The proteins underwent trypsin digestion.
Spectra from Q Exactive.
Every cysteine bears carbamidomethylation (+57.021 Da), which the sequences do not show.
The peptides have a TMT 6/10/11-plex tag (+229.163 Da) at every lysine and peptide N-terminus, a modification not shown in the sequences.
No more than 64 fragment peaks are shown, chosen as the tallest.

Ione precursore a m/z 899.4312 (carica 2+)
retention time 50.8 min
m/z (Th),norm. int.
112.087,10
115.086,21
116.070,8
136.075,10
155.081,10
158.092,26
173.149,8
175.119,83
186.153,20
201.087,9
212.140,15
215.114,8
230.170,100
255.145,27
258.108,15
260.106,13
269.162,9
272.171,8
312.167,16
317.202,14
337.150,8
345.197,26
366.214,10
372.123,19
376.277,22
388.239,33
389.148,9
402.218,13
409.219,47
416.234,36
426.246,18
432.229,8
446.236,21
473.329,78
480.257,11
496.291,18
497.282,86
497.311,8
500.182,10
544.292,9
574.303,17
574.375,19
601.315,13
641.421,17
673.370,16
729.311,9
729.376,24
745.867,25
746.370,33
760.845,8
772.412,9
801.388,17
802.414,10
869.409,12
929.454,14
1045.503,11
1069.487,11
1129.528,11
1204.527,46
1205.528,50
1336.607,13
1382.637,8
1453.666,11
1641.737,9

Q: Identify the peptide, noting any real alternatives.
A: GEAGGQAEAEGDAPGPR, 0.99

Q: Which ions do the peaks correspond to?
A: whole tag = 230.170, y5 = 497.282, y1 = 175.119, y4-NH3 = 409.219, b2 = 416.234, a2 = 388.239, y2-NH3 = 255.145, y1-NH3 = 158.092, b6 = 729.376, y4 = 426.246, y3-NH3 = 312.167, int(EAG) = 258.108, b8 = 929.454, b5 = 601.315, y9 = 869.409, y5-NH3 = 480.257, y11 = 1069.487, b10 = 1129.528, imm. R-NH3 = 112.087, b4 = 544.292, y2 = 272.171, y15 = 1382.637

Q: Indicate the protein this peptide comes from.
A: Cell growth regulator with EF hand domain protein 1 (CGREF1, Q99674), residues 240 to 256.

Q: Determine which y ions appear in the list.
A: y1, y2, y4, y5, y9, y11 and y15.